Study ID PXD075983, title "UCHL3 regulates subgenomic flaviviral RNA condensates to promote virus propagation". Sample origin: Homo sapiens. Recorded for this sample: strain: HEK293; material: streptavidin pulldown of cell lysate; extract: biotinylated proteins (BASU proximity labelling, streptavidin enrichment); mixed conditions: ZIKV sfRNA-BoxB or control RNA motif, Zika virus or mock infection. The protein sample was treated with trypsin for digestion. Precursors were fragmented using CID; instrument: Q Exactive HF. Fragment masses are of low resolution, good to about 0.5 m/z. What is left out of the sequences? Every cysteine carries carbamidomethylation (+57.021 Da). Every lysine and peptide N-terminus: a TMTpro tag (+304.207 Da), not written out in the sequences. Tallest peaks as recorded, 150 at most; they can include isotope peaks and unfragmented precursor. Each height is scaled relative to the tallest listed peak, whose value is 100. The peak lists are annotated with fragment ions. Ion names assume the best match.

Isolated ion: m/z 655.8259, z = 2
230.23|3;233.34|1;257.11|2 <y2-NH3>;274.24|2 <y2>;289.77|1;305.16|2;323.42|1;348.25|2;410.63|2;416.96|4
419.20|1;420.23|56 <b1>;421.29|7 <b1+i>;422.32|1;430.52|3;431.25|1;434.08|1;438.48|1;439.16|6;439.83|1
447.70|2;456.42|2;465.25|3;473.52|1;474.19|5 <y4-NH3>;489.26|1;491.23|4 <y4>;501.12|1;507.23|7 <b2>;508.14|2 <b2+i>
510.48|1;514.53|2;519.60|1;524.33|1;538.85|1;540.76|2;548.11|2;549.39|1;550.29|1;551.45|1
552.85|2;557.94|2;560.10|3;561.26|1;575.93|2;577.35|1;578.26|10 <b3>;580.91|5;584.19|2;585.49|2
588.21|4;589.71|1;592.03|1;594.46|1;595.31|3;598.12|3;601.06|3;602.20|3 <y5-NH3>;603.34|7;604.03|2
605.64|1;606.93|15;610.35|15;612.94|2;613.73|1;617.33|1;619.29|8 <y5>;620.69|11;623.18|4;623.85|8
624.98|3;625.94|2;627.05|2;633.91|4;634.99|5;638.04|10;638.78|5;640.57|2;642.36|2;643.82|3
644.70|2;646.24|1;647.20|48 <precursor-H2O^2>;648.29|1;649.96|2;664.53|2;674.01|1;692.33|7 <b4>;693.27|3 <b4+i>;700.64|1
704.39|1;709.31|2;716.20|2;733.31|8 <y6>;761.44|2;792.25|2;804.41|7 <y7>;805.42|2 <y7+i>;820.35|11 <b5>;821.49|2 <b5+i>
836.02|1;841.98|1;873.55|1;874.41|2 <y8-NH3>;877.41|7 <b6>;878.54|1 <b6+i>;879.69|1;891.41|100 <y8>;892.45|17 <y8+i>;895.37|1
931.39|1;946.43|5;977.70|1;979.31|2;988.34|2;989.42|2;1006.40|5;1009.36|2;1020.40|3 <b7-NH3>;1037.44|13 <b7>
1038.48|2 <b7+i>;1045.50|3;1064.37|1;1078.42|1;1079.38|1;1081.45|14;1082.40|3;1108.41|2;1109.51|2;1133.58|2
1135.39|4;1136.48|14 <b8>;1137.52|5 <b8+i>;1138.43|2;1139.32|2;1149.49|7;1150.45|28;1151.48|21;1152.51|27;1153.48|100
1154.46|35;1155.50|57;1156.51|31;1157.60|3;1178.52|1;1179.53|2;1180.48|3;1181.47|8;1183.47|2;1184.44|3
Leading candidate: DSANQGCVR - 0.99
Modifications: only the fixed ones
Theoretical neutral mass: 1309.6369 Da
Mass error: +0.2 ppm
Intensity explained: 37%
Cleavages seen: 8 of 8
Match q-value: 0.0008
Protein: Intermembrane lipid transfer protein VPS13C (VPS13C, Q709C8)
Residues: 3701-3709
Neutral mass: 1309.637 Da
Order not shown by the fragments: none